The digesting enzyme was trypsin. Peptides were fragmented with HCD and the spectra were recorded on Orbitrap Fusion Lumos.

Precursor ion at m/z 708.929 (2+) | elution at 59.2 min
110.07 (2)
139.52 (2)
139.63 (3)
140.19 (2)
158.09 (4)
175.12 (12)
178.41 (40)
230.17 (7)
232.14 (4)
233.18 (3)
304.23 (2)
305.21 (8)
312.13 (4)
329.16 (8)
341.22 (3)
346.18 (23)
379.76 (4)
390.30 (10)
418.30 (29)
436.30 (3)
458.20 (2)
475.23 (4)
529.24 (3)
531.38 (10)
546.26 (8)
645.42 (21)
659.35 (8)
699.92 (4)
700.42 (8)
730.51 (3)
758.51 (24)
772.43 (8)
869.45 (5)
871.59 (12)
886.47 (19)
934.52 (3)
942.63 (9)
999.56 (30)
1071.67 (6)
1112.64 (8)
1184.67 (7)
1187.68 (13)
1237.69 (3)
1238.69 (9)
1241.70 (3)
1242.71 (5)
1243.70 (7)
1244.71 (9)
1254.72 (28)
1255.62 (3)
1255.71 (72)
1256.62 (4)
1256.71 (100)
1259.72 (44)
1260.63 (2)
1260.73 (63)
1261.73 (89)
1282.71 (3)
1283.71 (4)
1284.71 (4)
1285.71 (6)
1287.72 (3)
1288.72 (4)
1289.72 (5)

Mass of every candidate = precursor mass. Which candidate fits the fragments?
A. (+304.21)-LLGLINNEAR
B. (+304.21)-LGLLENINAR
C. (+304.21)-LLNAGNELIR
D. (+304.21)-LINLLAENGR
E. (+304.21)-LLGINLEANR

D
Matched b and y ions by option: 5 for A, 3 for B, 7 for C, 16 for D and 5 for E.

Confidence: very high, 99%
Peak annotations:
- 158.09: y1-NH3
- 175.12: y1
- 232.14: y2
- 305.21: tag ion
- 329.16: y3-NH3
- 341.22: internal INL
- 346.18: y3
- 390.30: a1
- 418.30: b1
- 458.20: y4-NH3
- 475.23: y4
- 529.24: y5-NH3
- 531.38: b2
- 546.26: y5
- 645.42: b3
- 659.35: y6
- 699.92: p-H2O^2
- 700.42: p-NH3^2
- 730.51: a4
- 758.51: b4
- 772.43: y7
- 869.45: y8-NH3
- 871.59: b5
- 886.47: y8
- 942.63: b6
- 999.56: y9
- 1071.67: b7